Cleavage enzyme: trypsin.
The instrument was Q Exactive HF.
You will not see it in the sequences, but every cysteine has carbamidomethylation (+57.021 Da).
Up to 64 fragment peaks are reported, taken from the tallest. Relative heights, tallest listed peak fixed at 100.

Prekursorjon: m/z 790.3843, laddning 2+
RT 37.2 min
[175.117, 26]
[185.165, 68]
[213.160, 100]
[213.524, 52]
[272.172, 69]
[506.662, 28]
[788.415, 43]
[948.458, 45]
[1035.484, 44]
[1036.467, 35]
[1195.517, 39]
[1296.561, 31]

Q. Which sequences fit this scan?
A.
1. LVATCSCGNVIETR (confident)

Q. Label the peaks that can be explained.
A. 175.117 y1; 185.165 a2; 213.160 b2; 788.415 y7; 948.458 y8; 1035.484 y9; 1195.517 y10; 1296.561 y11

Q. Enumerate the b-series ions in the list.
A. b2.

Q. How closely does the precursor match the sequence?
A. The computed m/z is 790.3820; the error is therefore +2.9 ppm.